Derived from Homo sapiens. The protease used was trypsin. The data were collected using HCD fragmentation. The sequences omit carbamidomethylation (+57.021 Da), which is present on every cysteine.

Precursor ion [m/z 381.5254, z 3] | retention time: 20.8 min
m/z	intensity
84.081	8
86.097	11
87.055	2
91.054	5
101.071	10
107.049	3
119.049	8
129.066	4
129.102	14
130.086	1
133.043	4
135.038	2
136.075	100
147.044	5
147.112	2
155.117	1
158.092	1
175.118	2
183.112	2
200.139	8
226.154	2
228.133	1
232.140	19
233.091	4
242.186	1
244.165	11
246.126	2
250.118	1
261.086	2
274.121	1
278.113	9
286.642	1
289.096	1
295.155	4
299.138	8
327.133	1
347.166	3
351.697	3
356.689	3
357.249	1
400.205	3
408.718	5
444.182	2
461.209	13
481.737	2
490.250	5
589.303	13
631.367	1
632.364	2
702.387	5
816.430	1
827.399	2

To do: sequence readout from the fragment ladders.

Neutral precursor mass: 1141.554 Da, from m/z 381.5254 at charge 3+.

In the y series, reading runs from the C-terminus and begins at water plus a proton (19.018):
y1 175.118: +156.100 = R
y2 232.140: +57.022 = G
y3 347.166: +115.026 = D
y4 461.209: +114.043 = N
y5 589.303: +128.094 = K
y6 702.387: +113.084 = L/I
y7 816.430: +114.043 = N
Subtract the last y ion from the whole peptide (MH+): 326.13 = perhaps Y + Y

Sequence with mass gaps: {326.13}NLKNDGR. I and L are not distinguished.

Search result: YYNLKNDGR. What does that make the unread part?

326.13 = YY (calculated 326.127)
Its calculated mass is 1141.552 Da, and the precursor gives 1141.554.

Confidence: near certain
Explained peaks: 84.081 K-NH3 immonium | 86.097 L/I immonium | 87.055 N immonium | 136.075 Y immonium | 158.092 y1-NH3 | 175.118 y1 | 200.139 internal-NL-CO | 228.133 internal-NL | 232.140 y2 | 242.186 internal-LK | 250.118 internal-YN-CO | 278.113 internal-YN | 286.642 y5-NH3++ | 295.155 y5++ | 299.138 a2 | 327.133 b2 | 347.166 y3 | 351.697 y6++ | 400.205 y7-NH3++ | 408.718 y7++ | 444.182 y4-NH3 | 461.209 y4 | 481.737 y8-NH3++ | 490.250 y8++ | 589.303 y5 | 702.387 y6 | 816.430 y7